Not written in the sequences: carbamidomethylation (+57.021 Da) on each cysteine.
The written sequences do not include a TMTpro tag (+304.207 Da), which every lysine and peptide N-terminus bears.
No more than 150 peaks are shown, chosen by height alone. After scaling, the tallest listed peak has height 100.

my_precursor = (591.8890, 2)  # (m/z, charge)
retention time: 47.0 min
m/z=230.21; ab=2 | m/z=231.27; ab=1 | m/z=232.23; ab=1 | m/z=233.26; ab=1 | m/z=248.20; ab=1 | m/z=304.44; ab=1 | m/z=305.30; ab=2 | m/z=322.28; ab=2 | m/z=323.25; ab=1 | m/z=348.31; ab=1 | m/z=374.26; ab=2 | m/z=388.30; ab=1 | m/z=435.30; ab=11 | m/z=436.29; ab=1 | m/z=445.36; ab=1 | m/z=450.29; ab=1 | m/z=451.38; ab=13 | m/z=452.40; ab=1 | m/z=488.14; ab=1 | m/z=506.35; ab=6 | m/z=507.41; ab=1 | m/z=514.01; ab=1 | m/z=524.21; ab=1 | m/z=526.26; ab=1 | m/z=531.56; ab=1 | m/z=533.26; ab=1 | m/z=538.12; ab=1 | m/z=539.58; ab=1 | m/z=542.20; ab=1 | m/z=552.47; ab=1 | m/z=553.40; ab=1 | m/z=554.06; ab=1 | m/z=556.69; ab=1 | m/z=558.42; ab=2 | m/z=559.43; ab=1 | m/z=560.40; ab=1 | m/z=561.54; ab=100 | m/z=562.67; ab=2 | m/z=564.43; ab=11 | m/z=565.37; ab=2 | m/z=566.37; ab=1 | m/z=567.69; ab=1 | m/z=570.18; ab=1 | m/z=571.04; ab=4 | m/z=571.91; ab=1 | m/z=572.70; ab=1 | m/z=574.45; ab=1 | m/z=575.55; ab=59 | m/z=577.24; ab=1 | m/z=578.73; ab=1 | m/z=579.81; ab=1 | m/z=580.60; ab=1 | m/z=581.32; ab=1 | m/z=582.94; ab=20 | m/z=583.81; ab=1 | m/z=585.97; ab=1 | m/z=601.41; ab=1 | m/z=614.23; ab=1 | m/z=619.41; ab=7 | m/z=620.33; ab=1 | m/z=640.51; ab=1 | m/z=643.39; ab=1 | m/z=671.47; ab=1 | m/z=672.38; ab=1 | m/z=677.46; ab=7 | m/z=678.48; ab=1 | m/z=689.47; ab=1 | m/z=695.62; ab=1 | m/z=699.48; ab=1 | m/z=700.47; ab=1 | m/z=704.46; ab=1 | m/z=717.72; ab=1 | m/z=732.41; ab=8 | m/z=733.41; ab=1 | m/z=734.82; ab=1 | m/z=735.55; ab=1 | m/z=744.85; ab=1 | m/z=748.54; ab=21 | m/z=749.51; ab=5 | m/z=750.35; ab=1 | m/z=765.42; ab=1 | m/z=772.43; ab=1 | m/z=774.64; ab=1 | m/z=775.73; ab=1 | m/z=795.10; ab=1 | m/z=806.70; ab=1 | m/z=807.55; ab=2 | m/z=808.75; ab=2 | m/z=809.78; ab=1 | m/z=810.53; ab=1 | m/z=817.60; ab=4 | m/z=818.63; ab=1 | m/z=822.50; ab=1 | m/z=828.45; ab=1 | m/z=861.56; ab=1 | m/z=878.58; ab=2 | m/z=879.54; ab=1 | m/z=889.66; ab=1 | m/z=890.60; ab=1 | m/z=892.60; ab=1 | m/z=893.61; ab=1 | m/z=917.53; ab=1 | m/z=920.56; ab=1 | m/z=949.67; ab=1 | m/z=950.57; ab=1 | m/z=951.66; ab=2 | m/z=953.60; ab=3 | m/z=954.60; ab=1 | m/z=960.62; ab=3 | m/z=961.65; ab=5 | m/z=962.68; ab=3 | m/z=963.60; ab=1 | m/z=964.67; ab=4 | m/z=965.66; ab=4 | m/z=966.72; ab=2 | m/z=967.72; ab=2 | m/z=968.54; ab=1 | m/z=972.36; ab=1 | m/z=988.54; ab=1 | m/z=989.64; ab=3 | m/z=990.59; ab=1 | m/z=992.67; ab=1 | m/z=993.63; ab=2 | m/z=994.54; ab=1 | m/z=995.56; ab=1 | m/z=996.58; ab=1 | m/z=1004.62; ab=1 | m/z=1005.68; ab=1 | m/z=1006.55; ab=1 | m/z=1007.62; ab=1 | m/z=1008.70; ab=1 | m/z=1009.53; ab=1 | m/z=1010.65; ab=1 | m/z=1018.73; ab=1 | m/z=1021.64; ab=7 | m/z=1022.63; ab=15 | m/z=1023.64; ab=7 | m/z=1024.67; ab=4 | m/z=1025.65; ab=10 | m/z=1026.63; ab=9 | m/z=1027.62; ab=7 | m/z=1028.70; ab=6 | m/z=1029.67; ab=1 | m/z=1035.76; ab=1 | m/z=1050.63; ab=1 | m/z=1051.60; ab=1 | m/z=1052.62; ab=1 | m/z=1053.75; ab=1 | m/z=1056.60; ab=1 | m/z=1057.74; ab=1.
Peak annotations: -
Putative peptide: no reliable match
Observed mass: 1181.763 Da

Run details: The material is from Rattus norvegicus. Experimental condition: material: neurointermediate lobe of pituitary; strain: Sprague Dawley; fraction: 12. Digested with trypsin. For these measurements the instrument was Orbitrap Fusion Lumos and fragmentation was done by CID. MS2 resolution: low (0.5 m/z tolerance).